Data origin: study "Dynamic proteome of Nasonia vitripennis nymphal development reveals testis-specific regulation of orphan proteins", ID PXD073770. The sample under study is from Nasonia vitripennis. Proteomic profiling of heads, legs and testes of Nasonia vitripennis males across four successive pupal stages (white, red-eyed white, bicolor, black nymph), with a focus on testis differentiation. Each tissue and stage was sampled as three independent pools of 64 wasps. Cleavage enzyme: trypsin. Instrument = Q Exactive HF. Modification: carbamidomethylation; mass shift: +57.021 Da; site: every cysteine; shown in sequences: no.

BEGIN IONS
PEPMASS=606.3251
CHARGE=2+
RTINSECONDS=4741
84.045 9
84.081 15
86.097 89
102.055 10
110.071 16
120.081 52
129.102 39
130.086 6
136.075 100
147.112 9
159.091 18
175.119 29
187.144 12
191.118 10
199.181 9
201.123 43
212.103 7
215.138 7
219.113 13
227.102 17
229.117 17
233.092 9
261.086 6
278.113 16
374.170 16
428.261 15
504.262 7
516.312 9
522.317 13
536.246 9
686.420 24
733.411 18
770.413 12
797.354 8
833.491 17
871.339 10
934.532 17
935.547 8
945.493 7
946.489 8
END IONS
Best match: YNTFGLLLDR
Est. probability: 99%
Other possibilities: none
PTMs: none
Calculated monoisotopic mass: 1210.6346 Da
Precursor mass error: +0.8 ppm
Matched intensity: 55%
Backbone bonds with an ion: 5 of 9
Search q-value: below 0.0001
Source protein: Midasin (A0A7M7IN47)
Residues: 3527-3536
Protein's organism: Nasonia vitripennis
Measured neutral mass: 1210.636 Da
What each peak is: 136.075 Imm-Y | 86.097 Imm-L/I | 120.081 Imm-F | 201.123 LD-CO internal | 175.119 y1+ | 686.420 y6+ | 934.532 y8+ | 229.117 LD internal | 833.491 y7+ | 278.113 b2+ | 516.312 y4+ | 261.086 b2-NH3+